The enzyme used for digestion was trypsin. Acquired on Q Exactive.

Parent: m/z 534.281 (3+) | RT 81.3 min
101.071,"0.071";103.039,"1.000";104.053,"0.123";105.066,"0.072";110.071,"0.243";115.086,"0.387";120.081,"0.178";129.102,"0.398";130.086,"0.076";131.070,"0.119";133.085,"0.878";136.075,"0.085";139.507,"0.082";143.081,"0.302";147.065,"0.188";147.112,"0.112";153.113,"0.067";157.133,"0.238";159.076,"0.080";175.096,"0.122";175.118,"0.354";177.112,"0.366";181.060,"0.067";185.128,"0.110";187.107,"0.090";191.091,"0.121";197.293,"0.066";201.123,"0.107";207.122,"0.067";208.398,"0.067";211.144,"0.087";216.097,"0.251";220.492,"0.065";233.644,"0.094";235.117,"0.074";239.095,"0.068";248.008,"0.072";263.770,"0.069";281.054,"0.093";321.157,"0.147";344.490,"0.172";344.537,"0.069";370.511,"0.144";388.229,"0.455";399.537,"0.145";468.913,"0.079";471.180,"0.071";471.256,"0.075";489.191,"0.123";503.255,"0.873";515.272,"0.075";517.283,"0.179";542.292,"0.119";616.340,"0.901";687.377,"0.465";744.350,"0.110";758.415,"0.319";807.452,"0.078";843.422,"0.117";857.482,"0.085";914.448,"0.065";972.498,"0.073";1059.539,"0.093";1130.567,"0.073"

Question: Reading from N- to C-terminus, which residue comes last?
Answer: R, arginine.

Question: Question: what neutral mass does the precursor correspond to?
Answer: With 1.00728 as the proton mass, (m/z − 1.00728) × 3 = 1599.821 Da.

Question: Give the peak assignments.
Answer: y1 +R (175.118) | y3 +NV (388.229) | y4 +D (503.255) | y5 +L (616.340) | y6 +A (687.377) | y7 +A (758.415) | y8 +V (857.482) | y10 +SD (1059.539) | y11 +A (1130.567) | b2 +AA (143.081) | b5 +ISQ (471.256) | b6 +A (542.292) | b8 +SD (744.350) | b9 +V (843.422) | b10 +A (914.448) | a2 (115.086) | imm(Q) (101.071)

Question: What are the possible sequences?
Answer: AAISQASDVAALDNVR (0.99)

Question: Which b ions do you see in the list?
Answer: b2, b5, b6, b8, b9 and b10.